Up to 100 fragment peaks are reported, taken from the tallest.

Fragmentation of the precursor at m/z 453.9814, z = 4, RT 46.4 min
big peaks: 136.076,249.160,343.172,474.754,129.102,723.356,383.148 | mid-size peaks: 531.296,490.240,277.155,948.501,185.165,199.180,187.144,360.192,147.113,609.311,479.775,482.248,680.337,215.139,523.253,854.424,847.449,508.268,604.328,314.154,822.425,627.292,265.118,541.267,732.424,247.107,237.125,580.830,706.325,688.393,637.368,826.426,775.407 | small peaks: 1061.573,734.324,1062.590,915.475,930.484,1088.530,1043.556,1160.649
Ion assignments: 508.268 [y_3], 609.311 [y_4], 723.356 [y_5], 822.425 [y_6], 343.172 [b_3], 490.240 [b_4], 627.292 [b_5], 314.154 [b_5²⁺], 854.424 [b_8], 706.325 [y_5-NH3], 826.426 [a_8]
Sequence: RADFHVGAHVNTFWR
Reliability: 0.99
Other contenders: n/a
Mods: none | Molecular formula: C83H117N27O20 | Calculated monoisotopic mass: 1811.8968 Da | Mass error: -0.2 ppm | From protein: Cleavage and polyadenylation specificity factor subunit 1 (Cpsf1, Q9EPU4) | Species: Mus musculus
Likely also present: YLYTLVITDKEKAEK, charge 4, m/z 454.25; its peaks: 147.113 [y_1], 277.155 [b_2], 541.267 [b_4], 604.328 [y_5], 732.424 [y_6], 847.449 [y_7], 948.501 [y_8], 1160.649 [y_10]

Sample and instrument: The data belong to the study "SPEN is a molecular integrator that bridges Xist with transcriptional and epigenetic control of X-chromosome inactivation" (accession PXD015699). The sample was prepared from Mus musculus. Experimental condition: material: nuclear extract; extract: GFP-trap immunoprecipitate. Digestion protease: trypsin. Fragment spectra were generated by HCD and measured on Q Exactive HF-X.